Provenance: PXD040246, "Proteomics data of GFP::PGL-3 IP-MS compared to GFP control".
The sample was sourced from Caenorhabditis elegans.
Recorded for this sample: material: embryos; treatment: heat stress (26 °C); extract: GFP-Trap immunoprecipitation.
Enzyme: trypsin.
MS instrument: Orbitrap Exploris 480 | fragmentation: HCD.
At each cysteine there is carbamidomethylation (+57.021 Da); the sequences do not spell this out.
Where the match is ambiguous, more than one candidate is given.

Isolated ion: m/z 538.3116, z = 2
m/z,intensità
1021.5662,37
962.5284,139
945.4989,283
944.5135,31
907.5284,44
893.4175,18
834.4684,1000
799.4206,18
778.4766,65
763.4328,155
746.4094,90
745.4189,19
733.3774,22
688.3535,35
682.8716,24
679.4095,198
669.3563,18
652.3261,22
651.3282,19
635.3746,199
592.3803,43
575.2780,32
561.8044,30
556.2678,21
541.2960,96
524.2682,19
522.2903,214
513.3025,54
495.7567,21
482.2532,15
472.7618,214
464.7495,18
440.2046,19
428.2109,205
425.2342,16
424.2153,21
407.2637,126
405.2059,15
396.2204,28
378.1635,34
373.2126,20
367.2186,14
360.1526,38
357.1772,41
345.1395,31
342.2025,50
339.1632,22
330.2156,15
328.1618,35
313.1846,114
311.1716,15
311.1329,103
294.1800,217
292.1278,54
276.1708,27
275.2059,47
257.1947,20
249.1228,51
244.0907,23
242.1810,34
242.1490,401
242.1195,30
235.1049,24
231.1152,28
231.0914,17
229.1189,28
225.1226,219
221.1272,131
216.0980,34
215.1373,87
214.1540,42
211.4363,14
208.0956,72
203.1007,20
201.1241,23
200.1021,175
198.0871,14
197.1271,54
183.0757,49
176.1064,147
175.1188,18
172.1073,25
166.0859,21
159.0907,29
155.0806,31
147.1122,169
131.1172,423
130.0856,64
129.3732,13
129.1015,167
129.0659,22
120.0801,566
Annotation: 834.4684 y7, 120.0801 F immonium, 242.1490 b2, 945.4989 y8-NH3, 225.1226 b2-NH3, 294.1800 y2, 522.2903 y4, 472.7618 y8-H2O^2, 428.2109 internal-AQID, 635.3746 y5, 200.1021 internal-QA, 147.1122 y1, 129.1015 y1-H2O, 763.4328 y6, 962.5284 y8, 407.2637 y3, 313.1846 b3, 746.4094 y6-NH3, 130.0856 y1-NH3, 342.2025 internal-IDI, 214.1540 a2, 357.1772 internal-QID, 328.1618 internal-QAQ, 944.5135 y8-H2O, 229.1189 internal-ID, 276.1708 y2-H2O, 172.1073 internal-QA-CO, 201.1241 internal-ID-CO, 652.3261 b6-NH3, 424.2153 b4-NH3, 373.2126 y6-H2O^2, 745.4189 y6-H2O, 669.3563 b6
ID: IQAQIDIFK
Estimated confidence: near certain
Runners-up: n/a
Modifications: none; Chemical formula: C50H82N12O14; Error: +1.2 ppm; From protein: Alpha-catenin-like protein hmp-1 (hmp-1, P90947); Taxon: Caenorhabditis elegans; Precursor neutral mass: 1074.609 Da; Order not shown by the fragments: none